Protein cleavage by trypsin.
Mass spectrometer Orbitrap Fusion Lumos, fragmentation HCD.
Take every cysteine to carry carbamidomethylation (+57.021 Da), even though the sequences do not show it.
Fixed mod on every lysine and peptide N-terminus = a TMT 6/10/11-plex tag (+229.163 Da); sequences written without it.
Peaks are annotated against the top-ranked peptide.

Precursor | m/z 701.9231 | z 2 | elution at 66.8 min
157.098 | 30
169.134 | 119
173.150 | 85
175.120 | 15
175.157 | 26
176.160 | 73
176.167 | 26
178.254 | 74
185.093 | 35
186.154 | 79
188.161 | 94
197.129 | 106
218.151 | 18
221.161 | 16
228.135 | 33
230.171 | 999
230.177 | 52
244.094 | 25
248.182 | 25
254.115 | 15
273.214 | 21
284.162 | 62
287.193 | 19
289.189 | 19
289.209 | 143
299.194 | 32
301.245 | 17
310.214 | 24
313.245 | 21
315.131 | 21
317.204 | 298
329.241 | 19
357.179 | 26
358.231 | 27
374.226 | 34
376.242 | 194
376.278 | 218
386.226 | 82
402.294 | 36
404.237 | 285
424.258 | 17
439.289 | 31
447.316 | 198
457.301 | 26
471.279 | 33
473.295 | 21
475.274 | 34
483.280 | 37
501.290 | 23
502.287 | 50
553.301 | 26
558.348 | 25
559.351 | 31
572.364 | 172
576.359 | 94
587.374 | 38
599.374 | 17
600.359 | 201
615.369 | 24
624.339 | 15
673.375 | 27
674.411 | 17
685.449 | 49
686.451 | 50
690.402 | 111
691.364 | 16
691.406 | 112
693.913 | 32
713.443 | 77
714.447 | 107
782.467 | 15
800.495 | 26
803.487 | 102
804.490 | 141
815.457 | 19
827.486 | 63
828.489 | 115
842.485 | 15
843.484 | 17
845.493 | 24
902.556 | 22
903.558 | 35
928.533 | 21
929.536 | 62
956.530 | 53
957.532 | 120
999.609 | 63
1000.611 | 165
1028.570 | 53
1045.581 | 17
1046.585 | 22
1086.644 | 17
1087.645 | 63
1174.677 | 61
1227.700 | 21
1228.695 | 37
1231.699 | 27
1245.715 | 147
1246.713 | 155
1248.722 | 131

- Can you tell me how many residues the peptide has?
  Peptide length = 9 residues.

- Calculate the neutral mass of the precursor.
  1401.832 Da, obtained as 2 × (m/z − 1.00728).

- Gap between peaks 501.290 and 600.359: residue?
  The gap is 99.069, which matches valine (V), residue mass 99.068.

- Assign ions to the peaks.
  - 376.278: y(1) +K
- 447.316: y(2) +A
- 576.359: y(3) +E
- 690.402: y(4) +N
- 803.487: y(5) +L
- 902.556: y(6) +V
- 999.609: y(7) +P
- 1086.644: y(8) +S
- 317.204: b(1) +S
- 404.237: b(2) +S
- 501.290: b(3) +P
- 600.359: b(4) +V
- 713.443: b(5) +L
- 827.486: b(6) +N
- 956.530: b(7) +E
- 558.348: y(3)-H2O
- 673.375: y(4)-NH3
- 386.226: b(2)-H2O
- 483.280: b(3)-H2O
- 289.209: a(1)
- 376.242: a(2)
- 473.295: a(3)
- 572.364: a(4)
- 685.449: a(5)
- 928.533: a(7)
- 284.162: int(SPV)
- 310.214: int(PVL)
- 315.131: int(NEA)
- 357.179: int(LNE)
- 424.258: int(PVLN)
- 553.301: int(PVLNE)
- 624.339: int(PVLNEA)
- 230.171: whole tag

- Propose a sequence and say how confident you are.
  1) SSPVLNEAK: 0.99

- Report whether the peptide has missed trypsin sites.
  None present.

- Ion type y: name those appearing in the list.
  y1, y2, y3, y4, y5, y6, y7 and y8.

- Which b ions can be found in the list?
  b1, b2, b3, b4, b5, b6 and b7.